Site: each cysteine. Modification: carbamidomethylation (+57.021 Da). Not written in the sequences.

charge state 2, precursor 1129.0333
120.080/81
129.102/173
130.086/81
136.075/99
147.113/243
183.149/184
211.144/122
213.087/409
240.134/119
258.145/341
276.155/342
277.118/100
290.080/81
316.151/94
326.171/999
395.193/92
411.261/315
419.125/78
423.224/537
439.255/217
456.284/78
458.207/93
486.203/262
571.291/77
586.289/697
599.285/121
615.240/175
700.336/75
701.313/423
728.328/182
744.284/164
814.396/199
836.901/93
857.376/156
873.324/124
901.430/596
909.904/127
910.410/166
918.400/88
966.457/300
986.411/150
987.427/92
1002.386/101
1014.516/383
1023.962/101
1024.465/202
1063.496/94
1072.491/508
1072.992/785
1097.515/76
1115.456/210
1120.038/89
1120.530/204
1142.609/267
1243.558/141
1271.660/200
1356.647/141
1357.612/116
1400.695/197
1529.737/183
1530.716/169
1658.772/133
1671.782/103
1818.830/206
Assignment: LPDLCEEEEKLSLDYFEK
Probability correct: 99%
Mods: only the fixed ones
Monoisotopic mass: 2256.0508 Da
Mass error: +0.6 ppm
Cleavages seen: 17 of 17
Precursor neutral mass: 2256.052 Da
Peak labels:
y1: 147.113
y2: 276.155
y3: 423.224
y4: 586.289
y5: 701.313
y6: 814.396
y7: 901.430
y8: 1014.516
y9: 1142.609
y10: 1271.660
y11: 1400.695
y12: 1529.737
y13: 1658.772
y14(2+): 909.904
y15(2+): 966.457
y16(2+): 1023.962
y17(2+): 1072.491
b2: 211.144
b3: 326.171
b4: 439.255
b5: 599.285
b6: 728.328
b7: 857.376
b8: 986.411
b9: 1115.456
b10: 1243.558
b11: 1356.647
b14: 1671.782
y1-H2O: 129.102
y1-NH3: 130.086
y2-H2O: 258.145
y17-H2O(2+): 1063.496
a2: 183.149
a4: 411.261
a5: 571.291
a6: 700.336
p-H2O(2+): 1120.038
p-NH3(2+): 1120.530
internal-PD: 213.087
internal-FE: 277.118
internal-CE: 290.080
internal-SLD: 316.151
internal-CEE: 419.125
internal-PDLC: 486.203
internal-PDLCE: 615.240
internal-PDLCEE: 744.284
imm(F): 120.080
imm(Y): 136.075
y14(2+) iso1: 910.410
y16(2+) iso1: 1024.465
y17(2+) iso1: 1072.992

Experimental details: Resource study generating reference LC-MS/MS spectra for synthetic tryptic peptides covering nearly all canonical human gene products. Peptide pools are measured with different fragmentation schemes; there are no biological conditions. Experimental condition: run type: standard. Fragmentation used: HCD. Material: synthetic peptides.